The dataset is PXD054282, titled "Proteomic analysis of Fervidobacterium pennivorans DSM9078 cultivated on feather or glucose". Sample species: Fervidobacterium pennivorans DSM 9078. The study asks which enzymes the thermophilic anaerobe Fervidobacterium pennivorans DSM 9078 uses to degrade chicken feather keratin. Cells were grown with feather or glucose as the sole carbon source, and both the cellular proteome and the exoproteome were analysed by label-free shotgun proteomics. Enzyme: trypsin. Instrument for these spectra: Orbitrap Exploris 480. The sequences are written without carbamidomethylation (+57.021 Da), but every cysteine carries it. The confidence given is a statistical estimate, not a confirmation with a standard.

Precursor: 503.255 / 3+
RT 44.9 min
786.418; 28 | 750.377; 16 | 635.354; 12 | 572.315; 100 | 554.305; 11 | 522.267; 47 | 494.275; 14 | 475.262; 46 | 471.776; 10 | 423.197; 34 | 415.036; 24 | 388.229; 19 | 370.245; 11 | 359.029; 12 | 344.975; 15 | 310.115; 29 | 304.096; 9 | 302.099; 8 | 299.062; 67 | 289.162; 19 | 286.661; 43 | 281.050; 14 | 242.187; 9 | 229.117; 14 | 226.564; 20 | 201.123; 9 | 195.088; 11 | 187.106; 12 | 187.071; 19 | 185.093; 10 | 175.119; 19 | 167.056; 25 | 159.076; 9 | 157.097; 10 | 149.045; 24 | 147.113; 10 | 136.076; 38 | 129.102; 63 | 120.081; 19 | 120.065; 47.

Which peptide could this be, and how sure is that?
GHDLVIDADPSVGGR
Reliability: 0.99

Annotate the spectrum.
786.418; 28 [n/a] | 750.377; 16 [b7] | 635.354; 12 [b6] | 572.315; 100 [y6] | 554.305; 11 [y6-18] | 522.267; 47 [b5] | 494.275; 14 [a5] | 475.262; 46 [y5] | 471.776; 10 [n/a] | 423.197; 34 [b4] | 415.036; 24 [n/a] | 388.229; 19 [y4] | 370.245; 11 [n/a] | 359.029; 12 [n/a] | 344.975; 15 [n/a] | 310.115; 29 [b3] | 304.096; 9 [n/a] | 302.099; 8 [internal DAD] | 299.062; 67 [n/a] | 289.162; 19 [y3] | 286.661; 43 [y6^2] | 281.050; 14 [n/a] | 242.187; 9 [n/a] | 229.117; 14 [internal DL] | 226.564; 20 [n/a] | 201.123; 9 [internal DL-28] | 195.088; 11 [b2] | 187.106; 12 [internal SV] | 187.071; 19 [internal DA] | 185.093; 10 [internal PS] | 175.119; 19 [y1] | 167.056; 25 [n/a] | 159.076; 9 [internal DA-28] | 157.097; 10 [internal VG] | 149.045; 24 [n/a] | 147.113; 10 [n/a] | 136.076; 38 [n/a] | 129.102; 63 [internal VG-28] | 120.081; 19 [n/a] | 120.065; 47 [n/a].

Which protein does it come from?
Redox protein, regulator of disulfide bond formation (Ferpe_1181, H9UCN1), residues 21 to 35.

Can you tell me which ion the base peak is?
m/z 572.315 is identified as y6, representing the last 6 residues (PSVGGR), charge 1+.

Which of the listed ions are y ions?
y1, y3, y4, y5 and y6.